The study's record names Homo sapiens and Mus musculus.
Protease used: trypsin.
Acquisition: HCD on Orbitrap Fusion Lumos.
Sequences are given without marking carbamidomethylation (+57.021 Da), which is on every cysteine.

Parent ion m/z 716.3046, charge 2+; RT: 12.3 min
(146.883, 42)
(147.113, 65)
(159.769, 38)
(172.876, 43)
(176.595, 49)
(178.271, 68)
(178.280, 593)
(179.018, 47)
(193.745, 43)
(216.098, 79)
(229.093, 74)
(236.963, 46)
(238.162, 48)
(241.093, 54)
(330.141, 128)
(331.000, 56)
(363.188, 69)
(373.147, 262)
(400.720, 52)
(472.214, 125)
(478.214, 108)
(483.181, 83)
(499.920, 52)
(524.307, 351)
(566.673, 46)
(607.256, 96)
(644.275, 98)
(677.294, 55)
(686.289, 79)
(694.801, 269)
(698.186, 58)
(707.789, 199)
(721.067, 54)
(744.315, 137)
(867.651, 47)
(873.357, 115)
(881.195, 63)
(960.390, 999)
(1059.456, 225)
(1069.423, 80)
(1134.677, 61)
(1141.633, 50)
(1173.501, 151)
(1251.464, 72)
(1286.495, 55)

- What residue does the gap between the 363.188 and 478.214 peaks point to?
  The residue mass of aspartate (D) is 115.027, which matches the gap of 115.026.

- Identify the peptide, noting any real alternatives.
  [Carbamyl]-TNNVSEHEDTDK - 90%

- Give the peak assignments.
  147.11 -> y1; 229.09 -> internal-NN; 241.09 -> b2-H2O; 363.19 -> y3; 373.15 -> b3; 472.21 -> b4; 478.21 -> y4; 483.18 -> internal-SEHE; 607.26 -> y5; 644.28 -> y11++; 707.79 -> precursor-NH3++; 744.32 -> y6; 873.36 -> y7; 960.39 -> y8; 1059.46 -> y9; 1069.42 -> b9; 1173.50 -> y10

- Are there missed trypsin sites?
  No missed cleavages.

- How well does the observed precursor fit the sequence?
  Calc. m/z 716.3028, error +2.6 ppm.

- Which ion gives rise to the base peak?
  Assignment for m/z 960.390: y8, i.e. the last 8 residues (SEHEDTDK), charge 1+.

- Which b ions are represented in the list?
  b3, b4 and b9.